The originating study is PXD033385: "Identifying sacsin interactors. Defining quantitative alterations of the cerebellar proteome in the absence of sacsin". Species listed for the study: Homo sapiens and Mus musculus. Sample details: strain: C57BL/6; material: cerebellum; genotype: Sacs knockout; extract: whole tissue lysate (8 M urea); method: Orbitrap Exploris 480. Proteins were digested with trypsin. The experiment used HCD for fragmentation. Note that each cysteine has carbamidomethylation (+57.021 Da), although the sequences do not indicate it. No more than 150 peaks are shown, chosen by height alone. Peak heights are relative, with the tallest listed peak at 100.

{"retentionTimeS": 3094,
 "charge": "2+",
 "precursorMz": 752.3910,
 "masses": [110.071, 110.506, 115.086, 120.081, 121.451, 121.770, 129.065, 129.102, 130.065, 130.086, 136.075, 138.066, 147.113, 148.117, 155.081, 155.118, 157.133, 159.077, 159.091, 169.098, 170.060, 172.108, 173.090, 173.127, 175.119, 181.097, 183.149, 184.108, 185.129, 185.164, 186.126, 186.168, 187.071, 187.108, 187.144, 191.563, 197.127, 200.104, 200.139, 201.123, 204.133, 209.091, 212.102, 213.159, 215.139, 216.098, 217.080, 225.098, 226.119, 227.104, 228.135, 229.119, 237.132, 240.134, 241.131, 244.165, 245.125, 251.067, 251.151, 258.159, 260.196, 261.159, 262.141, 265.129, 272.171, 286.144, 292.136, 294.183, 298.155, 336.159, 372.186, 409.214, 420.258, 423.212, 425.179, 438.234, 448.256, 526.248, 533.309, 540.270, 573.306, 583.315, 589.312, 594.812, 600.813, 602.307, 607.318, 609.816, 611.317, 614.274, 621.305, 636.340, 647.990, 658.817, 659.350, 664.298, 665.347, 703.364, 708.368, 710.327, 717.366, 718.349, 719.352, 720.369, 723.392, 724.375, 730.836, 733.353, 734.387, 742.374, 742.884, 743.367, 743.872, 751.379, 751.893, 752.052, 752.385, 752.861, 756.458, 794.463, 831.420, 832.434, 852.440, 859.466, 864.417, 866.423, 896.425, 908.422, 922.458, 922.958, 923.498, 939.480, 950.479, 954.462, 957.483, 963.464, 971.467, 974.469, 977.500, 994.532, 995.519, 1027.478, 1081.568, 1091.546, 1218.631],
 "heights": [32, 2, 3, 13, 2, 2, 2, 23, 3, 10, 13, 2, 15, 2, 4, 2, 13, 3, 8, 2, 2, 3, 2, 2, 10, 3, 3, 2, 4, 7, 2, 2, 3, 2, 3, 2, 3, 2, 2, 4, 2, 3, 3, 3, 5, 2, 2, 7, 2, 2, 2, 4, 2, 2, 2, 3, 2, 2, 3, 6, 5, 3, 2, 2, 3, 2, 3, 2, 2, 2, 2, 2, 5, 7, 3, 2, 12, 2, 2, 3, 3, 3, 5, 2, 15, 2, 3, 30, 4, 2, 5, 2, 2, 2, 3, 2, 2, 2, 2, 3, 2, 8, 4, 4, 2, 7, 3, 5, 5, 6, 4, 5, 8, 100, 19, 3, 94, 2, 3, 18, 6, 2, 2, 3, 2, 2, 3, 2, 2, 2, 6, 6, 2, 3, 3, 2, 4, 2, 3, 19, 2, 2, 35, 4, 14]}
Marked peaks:
110.071: imm H
120.081: imm F
136.075: imm Y
159.077: internal-SA
159.091: imm W
175.119: y1
197.127: internal-PV
209.091: internal-EP-H2O
225.098: internal-HS
227.104: internal-EP
258.159: a2
261.159: internal-FL
423.212: b3
425.179: internal-HSAE
526.248: b9-H2O^2+
600.813: y10-H2O^2+
609.816: y10^2+
659.350: y11^2+
710.327: b6
743.872: precursor-NH3^2+
752.385: precursor^2+
794.463: y6
923.498: y7
977.500: y8-NH3
994.532: y8
1081.568: y9
1218.631: y10
Assignment: WVHSAEPVYFLR (99%)
Molecular formula: C73H102N18O17; Theoretical neutral mass: 1502.7670 Da; Mass error: +0.3 ppm; Share of listed intensity explained: 41%; Bond coverage: 7 of 11; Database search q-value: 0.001; From protein: Immunoglobulin superfamily member 21 (Igsf21, Q7TNR6); Taxon: Mus musculus; Neutral mass: 1502.767 Da; Stretches of unproven order: P7-L11